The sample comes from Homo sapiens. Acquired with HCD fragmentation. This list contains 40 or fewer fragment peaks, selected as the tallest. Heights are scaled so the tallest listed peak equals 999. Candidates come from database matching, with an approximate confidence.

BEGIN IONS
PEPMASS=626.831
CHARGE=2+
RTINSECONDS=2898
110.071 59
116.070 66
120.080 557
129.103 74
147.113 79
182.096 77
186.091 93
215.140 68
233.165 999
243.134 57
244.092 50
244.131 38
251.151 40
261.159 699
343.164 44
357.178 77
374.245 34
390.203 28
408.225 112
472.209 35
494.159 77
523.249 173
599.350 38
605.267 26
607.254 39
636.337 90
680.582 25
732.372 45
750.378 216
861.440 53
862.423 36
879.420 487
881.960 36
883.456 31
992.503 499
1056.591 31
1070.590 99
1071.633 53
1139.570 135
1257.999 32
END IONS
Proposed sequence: LFIENIDFNK [99%]
PTMs: none
Calculated mass: 1251.6499 Da
Intensity explained: 82%
Cleavages seen: 9 of 9
From protein: Apolipoprotein B-100 (APOB, P04114)
Position in protein: 2231-2240
Species: Homo sapiens
Observed mass: 1251.647 Da
Fragment ions: {"147.113": "y1 +K", "408.225": "y3 +FN", "523.249": "y4 +D", "636.337": "y5 +I", "750.378": "y6 +N", "879.420": "y7 +E", "1139.570": "y9 +FI", "261.159": "b2 +LF", "374.245": "b3 +I", "992.503": "b8", "129.103": "y1-H2O", "244.131": "y2-NH3", "732.372": "y6-H2O", "233.165": "a2", "215.140": "IE-CO internal", "243.134": "IE internal", "244.092": "EN internal", "357.178": "IEN internal", "390.203": "FIE internal", "120.080": "Imm-F"}